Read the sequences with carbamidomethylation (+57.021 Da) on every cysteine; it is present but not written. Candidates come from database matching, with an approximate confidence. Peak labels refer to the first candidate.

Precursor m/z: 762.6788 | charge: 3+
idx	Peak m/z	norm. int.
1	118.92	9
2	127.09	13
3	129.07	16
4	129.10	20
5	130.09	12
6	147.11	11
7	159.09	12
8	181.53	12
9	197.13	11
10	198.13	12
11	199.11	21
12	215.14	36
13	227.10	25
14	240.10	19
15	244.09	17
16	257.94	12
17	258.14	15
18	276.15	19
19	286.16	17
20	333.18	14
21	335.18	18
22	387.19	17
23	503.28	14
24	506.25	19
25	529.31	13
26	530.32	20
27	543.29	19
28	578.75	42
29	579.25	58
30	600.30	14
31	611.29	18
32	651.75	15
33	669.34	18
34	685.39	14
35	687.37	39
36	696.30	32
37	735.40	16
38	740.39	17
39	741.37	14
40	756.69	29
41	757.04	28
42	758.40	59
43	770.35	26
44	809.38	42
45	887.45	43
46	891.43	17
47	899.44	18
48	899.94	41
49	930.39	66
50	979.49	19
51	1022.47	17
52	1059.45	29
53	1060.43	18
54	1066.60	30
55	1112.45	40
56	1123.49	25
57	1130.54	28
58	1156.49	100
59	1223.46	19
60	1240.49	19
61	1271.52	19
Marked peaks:
  129.10 y(1)-H2O
  130.09 y(1)-NH3
  147.11 y(1)
  199.11 b(2)-NH3
  227.10 internal PE
  244.09 internal QD
  258.14 b(5)(2+)
  276.15 y(2)
  335.18 b(7)-H2O(2+)
  387.19 y(3)-H2O
  506.25 y(4)
  578.75 y(9)(2+)
  579.25 y(9)(2+) M+1
  687.37 b(7)
  740.39 b(8)-H2O
  741.37 b(8)-NH3
  758.40 b(8)
  770.35 y(6)
  887.45 b(9)
  930.39 y(7)
  1059.45 y(8)
  1130.54 b(11)
  1156.49 y(9)
  1271.52 y(10)
Assignment: KSVEATAAEQDPECTYTEEK, good
Modifications: only the fixed ones; Elemental formula: C94H148N24O40S; Calculated monoisotopic mass: 2285.0005 Da; Matched intensity: 50%; Protein: WD domain, G-beta repeat-containing protein (TGME49_315140, A0A125YYT5); Protein positions: 7-26; Precursor neutral mass: 2285.015 Da; Order not shown by the fragments: K1-A5, T6-A7, T15-Y16, T17-E18

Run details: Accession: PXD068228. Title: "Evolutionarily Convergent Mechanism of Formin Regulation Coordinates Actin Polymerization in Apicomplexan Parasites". Species: Toxoplasma gondii ME49. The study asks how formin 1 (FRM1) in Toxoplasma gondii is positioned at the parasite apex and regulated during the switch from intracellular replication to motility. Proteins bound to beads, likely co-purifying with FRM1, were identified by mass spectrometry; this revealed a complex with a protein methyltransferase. Sample details: strain: ME49; extract: in-gel tryptic digest. Cleavage enzyme: trypsin. The instrument was Orbitrap Eclipse.